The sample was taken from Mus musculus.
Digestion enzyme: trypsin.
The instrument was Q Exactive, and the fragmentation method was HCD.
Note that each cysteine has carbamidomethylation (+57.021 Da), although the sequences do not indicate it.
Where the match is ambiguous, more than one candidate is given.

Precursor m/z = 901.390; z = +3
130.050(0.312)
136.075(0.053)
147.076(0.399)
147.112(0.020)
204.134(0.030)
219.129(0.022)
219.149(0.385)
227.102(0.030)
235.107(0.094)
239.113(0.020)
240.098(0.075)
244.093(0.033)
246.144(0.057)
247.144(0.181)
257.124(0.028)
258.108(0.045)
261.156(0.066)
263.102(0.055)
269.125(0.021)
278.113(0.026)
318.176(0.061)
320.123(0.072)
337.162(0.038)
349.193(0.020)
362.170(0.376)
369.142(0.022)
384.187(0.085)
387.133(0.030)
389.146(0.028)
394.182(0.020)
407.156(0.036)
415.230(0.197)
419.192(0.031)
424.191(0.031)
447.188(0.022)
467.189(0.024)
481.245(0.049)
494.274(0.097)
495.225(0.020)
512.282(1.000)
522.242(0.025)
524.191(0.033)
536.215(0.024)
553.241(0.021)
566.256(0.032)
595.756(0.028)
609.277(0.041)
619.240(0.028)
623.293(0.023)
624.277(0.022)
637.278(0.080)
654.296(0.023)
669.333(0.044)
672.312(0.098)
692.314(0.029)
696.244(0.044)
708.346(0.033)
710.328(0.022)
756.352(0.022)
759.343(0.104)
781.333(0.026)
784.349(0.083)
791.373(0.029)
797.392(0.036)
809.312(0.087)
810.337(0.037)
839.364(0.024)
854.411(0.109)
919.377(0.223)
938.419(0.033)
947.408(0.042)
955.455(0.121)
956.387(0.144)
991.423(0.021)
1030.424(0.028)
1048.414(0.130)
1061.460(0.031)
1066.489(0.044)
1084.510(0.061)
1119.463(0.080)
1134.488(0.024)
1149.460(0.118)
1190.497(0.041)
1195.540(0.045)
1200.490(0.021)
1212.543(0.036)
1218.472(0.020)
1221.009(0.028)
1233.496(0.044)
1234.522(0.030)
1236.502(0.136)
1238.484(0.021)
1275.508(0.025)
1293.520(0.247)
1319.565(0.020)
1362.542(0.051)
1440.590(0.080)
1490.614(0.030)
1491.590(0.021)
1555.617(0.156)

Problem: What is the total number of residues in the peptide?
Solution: Residue count: 24.

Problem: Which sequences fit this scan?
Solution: GDPECHLFYNEQQETGGAHAQSVQ (confident)

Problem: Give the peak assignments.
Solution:
147.08 → y1
246.14 → y2
669.33 → y6
797.39 → y8
854.41 → y9
955.46 → y10
1084.51 → y11
1212.54 → y12
947.41 → y17++
696.24 → b6
809.31 → b7
956.39 → b8
1119.46 → b9
1233.50 → b10
1362.54 → b11
1490.61 → b12
130.05 → y1-NH3
362.17 → y7-NH3++
419.19 → y9-NH3++
938.42 → y10-NH3
1066.49 → y11-H2O
1195.54 → y12-NH3
781.33 → a7
337.16 → HAQ internal
387.13 → PEC internal
389.15 → YNE-H2O internal
407.16 → YNE internal
424.19 → HAQS internal
524.19 → PECH internal
637.28 → PECHL internal
784.35 → PECHLF internal
136.08 → imm Y

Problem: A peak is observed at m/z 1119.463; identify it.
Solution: Assignment for m/z 1119.463: b9, i.e. the first 9 residues (GDPECHLFY), charge 1+.

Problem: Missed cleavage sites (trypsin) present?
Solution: No, none.

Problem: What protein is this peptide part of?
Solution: Insulin-like growth factor-binding protein 2 (Igfbp2, P47877), residues 282 to 305.